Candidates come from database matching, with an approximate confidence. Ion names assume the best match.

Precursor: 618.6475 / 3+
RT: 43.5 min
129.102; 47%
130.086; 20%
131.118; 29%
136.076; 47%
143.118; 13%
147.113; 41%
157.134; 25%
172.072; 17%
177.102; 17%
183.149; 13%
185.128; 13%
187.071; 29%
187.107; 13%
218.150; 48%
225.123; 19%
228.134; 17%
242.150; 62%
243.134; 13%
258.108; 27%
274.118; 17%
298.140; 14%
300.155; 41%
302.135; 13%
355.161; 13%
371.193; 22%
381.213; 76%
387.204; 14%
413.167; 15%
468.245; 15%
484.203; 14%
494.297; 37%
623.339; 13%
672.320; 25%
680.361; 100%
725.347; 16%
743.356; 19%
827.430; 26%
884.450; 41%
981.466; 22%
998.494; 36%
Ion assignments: 680.36 (y6); 381.21 (y3); 242.15 (b2); 218.15 (y2); 136.08 (imm Y); 129.10 (y1-18); 884.45 (y8); 147.11 (y1); 300.16 (DAL internal); 494.30 (y4); 998.49 (y9); 187.07 (DA internal); 258.11 (QE internal); 827.43 (y7); 157.13 (AL-28 internal); 672.32 (b6); 371.19 (b3); 981.47 (y9-17); 130.09 (y1-17); 225.12 (b2-17); 743.36 (b7); 172.07 (NG internal); 228.13 (LN internal); 725.35 (b7-18); 185.13 (AL internal); 187.11 (SV internal); 302.14 (SVD internal); 623.34 (y5); 243.13 (EI internal)
Putative peptide: LQESVDALNGFGEIYAK
Confidence: secure, 99%
Close rivals: n/a
PTMs: none | Chemical formula: C83H128N20O28 | Monoisotopic mass: 1852.9207 Da | Matched intensity: 84% | Neutral mass: 1852.921 Da

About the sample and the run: The sample was prepared from Roseburia intestinalis L1-82. Recorded for this sample: strain: L1-82; genome: PRJNA30005; medium: YCFA with 0.5% glucose; time: mid-exponential phase. The digestion used trypsin. Measured on Q Exactive (HCD).